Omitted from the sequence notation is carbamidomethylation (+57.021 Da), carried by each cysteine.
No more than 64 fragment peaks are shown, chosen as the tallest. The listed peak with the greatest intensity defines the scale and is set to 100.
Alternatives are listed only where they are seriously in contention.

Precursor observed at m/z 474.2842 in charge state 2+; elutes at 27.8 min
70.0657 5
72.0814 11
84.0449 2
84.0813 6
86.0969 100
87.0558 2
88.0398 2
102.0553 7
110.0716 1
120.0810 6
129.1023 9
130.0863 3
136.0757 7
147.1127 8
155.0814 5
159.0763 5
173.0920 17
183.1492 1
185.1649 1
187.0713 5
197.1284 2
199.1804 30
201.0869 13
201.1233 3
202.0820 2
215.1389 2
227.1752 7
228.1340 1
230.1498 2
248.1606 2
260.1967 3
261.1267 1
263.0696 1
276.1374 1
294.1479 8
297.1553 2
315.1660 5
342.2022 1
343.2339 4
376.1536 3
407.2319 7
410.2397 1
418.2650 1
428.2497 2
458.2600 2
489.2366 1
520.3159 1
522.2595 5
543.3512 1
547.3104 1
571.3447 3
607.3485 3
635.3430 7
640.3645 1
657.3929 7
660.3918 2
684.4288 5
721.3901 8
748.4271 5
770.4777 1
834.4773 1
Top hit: LLNSIIM(+15.99)K
Est. probability: 99%
Mods: oxidation on M7 | Monoisotopic mass: 946.5521 Da | Mass error: +1.8 ppm | Explained intensity: 63% | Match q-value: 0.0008 | Measured neutral mass: 946.554 Da
Fragment ions: 147.1127 -> y1 +K, 294.1479 -> y2 +M(+15.99), 407.2319 -> y3 +I, 520.3159 -> y4 +I, 607.3485 -> y5 +S, 721.3901 -> y6 +N, 834.4773 -> y7 +L, 227.1752 -> b2 +LL, 428.2497 -> b4 +NS, 129.1023 -> y1-H2O, 130.0863 -> y1-NH3, 230.1498 -> y2-CH4SO, 276.1374 -> y2-H2O, 343.2339 -> y3-CH4SO, 543.3512 -> y5-CH4SO, 657.3929 -> y6-CH4SO, 770.4777 -> y7-CH4SO, 410.2397 -> b4-H2O, 199.1804 -> a2, 201.1233 -> int SI, 202.0820 -> int NS, 228.1340 -> int LN, 261.1267 -> int IM(+15.99), 297.1553 -> int LNS-H2O, 315.1660 -> int LNS, 84.0813 -> imm. K-NH3, 86.0969 -> imm. L/I, 87.0558 -> imm. N

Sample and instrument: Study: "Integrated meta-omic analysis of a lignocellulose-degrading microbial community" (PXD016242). Protease used: trypsin. Instrument = Q Exactive; fragmentation = HCD.